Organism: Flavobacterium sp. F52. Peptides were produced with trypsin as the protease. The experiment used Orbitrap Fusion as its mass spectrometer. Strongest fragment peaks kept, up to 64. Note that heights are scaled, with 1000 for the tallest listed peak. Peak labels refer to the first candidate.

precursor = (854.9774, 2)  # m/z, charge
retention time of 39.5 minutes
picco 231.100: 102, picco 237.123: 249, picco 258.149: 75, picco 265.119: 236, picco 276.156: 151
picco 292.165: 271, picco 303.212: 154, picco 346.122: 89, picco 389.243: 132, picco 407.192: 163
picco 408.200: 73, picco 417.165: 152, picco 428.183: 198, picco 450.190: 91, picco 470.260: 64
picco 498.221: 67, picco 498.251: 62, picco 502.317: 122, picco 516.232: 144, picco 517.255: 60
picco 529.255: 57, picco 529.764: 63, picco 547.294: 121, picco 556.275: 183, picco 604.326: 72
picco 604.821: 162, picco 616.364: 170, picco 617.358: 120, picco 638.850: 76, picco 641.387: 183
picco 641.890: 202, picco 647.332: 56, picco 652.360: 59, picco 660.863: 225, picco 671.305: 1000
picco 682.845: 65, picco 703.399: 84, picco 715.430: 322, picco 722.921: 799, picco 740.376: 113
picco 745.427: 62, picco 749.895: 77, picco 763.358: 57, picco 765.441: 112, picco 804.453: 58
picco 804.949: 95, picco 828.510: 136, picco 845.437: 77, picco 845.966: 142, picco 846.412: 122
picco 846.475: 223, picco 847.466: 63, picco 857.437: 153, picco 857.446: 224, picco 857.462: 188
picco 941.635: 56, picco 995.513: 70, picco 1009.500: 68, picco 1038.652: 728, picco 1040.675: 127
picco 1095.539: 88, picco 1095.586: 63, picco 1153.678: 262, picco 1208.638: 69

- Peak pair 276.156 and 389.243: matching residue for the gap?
  A difference of 113.087 is observed; it matches leucine or isoleucine (L/I), residue mass 113.084.

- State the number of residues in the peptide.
  14 residues.

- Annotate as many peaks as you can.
  y2 +EK at 276.156, y3 +I at 389.243, y4 +L at 502.317, y5 +N at 616.364, y6 +V at 715.430, y7 +L at 828.510, y9 +PL at 1038.652, y10 +D at 1153.678, y11++ +K at 641.387, y12++ +Y at 722.921, y13++ +Y at 804.453, b2 +TY at 265.119, b3 +Y at 428.183, b4 +K at 556.275, b5 +D at 671.305, b9++ at 547.294, b10++ +N at 604.326, b11++ +L at 660.863, y2-H2O at 258.149, b11-NH3++ at 652.360, a2 at 237.123, prec-H2O++ at 845.966, prec-NH3++ at 846.475, int. YK at 292.165, int. YKD at 407.192, int. NLIE at 470.260, y11++ 13C at 641.890, y13++ 13C at 804.949

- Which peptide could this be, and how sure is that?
  1. TYYKDPLLVNLIEK (0.99)

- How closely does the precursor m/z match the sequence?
  Calculation gives m/z 854.9796, hence an error of -2.6 ppm.

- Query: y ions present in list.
  y2, y3, y4, y5, y6, y7, y9, y10, y11, y12 and y13.

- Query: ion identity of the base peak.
  The annotation at m/z 671.305 is b5, which stands for the first 5 residues (TYYKD), charge 1+.